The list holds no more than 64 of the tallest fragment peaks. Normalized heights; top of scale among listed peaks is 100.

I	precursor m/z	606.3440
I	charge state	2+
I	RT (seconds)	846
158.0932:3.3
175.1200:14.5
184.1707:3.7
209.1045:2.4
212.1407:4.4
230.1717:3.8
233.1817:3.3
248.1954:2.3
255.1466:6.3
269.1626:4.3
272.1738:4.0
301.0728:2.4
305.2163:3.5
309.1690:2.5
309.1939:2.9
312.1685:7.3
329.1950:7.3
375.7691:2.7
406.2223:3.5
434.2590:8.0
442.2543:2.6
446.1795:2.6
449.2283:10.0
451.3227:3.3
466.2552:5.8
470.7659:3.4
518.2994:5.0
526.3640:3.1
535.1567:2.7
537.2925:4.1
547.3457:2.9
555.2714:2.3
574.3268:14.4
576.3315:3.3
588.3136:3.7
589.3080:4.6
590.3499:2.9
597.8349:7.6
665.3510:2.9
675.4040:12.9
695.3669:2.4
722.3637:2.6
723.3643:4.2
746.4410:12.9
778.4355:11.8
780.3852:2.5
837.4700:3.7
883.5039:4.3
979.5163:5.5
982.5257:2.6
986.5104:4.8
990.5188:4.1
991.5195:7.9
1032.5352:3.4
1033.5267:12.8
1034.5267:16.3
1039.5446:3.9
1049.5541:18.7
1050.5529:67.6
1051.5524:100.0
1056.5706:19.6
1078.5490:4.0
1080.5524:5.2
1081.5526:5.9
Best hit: [+304.2071]-EIQAHGPR, high
Elemental formula: C46[13C]7H87N15[15N]2O15
Calculated monoisotopic mass: 1210.6743 Da
Mass error: -0.7 ppm
Bonds covered: 7 of 7
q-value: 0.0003
Species: Mus musculus
Precursor neutral mass: 1210.673 Da
Order taken from the database: none
Matched peaks: [(158.0932, "y1-NH3"), (175.1200, "y1"), (255.1466, "y2-NH3"), (272.1738, "y2"), (305.2163, "intact tag"), (312.1685, "y3-NH3"), (329.1950, "y3"), (434.2590, "b1"), (442.2543, "b5^2"), (449.2283, "y4-NH3"), (466.2552, "y4"), (470.7659, "b6^2"), (537.2925, "y5"), (547.3457, "b2"), (597.8349, "prec-NH3^2"), (665.3510, "y6"), (675.4040, "b3"), (746.4410, "b4"), (778.4355, "y7"), (883.5039, "b5")]

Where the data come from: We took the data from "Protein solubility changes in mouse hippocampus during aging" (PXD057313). The biological material was derived from Mus musculus. Sample conditions: run type: fraction series; material: hippocampus; fraction: 27. Proteins were digested with trypsin. The instrument in this experiment was Orbitrap Exploris 480; ions were fragmented by HCD.